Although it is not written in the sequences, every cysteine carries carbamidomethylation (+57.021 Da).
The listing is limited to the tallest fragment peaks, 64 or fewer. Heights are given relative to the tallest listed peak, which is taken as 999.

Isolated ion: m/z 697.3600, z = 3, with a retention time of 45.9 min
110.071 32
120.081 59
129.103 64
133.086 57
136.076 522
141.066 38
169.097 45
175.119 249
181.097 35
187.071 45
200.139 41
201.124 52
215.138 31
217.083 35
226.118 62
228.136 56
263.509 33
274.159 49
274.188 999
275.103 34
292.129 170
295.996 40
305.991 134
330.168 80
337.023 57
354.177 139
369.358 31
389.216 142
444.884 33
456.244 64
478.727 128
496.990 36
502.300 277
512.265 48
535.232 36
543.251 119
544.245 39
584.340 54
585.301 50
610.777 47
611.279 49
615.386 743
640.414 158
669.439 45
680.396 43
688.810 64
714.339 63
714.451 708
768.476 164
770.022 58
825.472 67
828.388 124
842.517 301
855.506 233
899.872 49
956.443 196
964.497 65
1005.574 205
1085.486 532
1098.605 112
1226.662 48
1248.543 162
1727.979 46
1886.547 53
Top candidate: ADLERQ[+0.9840]NQEYQVLLDVR - moderate, 80%; or ADLERQN[+0.9840]QEYQVLLDVR - very weak, 15%
The peaks do not settle the modification site.
Precursor neutral mass: 2089.058 Da
Peak identities, assuming the first:
mz,ion
136.08,Y immonium
175.12,y1
187.07,b2
200.14,int QV-28
228.14,int QV
274.19,y2
292.13,int YQ
389.22,y3
478.73,b8(2+)
502.30,y4
543.25,b9(2+)
585.30,b5
615.39,y5
688.81,b11(2+)
714.34,b6
714.45,y6
828.39,b7
842.52,y7
956.44,b8
1005.57,y8
1085.49,b9
1248.54,b10

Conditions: Sample: Homo sapiens. Proteolytic enzyme: trypsin. Fragmented using HCD.